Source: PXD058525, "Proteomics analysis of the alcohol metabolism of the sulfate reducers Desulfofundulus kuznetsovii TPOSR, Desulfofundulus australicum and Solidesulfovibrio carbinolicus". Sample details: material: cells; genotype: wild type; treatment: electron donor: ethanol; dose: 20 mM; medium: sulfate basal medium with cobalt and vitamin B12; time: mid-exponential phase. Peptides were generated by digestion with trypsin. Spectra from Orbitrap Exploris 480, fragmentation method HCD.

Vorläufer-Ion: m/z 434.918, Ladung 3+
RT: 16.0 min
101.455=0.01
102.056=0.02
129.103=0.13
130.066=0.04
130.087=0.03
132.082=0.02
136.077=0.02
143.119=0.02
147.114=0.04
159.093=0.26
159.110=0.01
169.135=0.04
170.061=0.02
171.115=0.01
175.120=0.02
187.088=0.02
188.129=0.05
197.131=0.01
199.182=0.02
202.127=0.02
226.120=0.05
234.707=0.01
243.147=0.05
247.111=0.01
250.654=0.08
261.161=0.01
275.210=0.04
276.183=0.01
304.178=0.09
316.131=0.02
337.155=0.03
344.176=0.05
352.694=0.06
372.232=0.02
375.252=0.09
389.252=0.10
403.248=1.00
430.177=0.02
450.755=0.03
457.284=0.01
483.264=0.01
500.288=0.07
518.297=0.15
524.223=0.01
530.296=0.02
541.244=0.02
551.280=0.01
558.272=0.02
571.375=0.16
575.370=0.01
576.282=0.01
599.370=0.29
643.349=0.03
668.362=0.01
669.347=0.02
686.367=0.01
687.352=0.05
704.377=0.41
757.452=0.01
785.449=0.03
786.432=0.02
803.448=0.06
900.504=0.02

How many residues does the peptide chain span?
10 residues long.

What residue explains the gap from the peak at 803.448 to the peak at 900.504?
The step is 97.056; proline (P) has residue mass 97.053 and matches it.

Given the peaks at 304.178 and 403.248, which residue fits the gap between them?
The gap is 99.070, which matches valine (V), residue mass 99.068.

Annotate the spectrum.
y1 +K	147.11
y2 +K	275.21
y3 +N	389.25
y4 +E	518.30
y5 +W	704.38
y5^2	352.69
y6 +V	803.45
y7 +P	900.50
y7^2	450.76
y8^2 +V	500.29
b2 +RF	304.18
b3 +V	403.25
b3^2	202.13
b4^2 +P	250.65
b5 +V	599.37
b6 +W	785.45
y1-H2O	129.10
y1-NH3	130.09
y3-NH3	372.23
y5-H2O	686.37
y5-NH3	687.35
y5-NH3^2	344.18
a2	276.18
a3	375.25
a5	571.38
a6	757.45
int(VP-CO)	169.14
int(VP)	197.13
int(NK)	243.15
int(WE)	316.13
int(WEN)	430.18
int(WENK)	558.27
immonium E	102.06
immonium W	159.09

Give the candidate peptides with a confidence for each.
RFVPVWENKK (0.99)

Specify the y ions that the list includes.
y1, y2, y3, y4, y5, y6, y7 and y8.

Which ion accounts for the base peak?
It is b3 at m/z 403.248: the first 3 residues (RFV), charge 1+.

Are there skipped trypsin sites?
Yes, 2: after R1 and K9.

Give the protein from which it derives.
Pyridine nucleotide-disulfide oxidoreductase (C3Y92_19830, A0A4P6HQF6, Solidesulfovibrio carbinolicus), residues 301 to 310.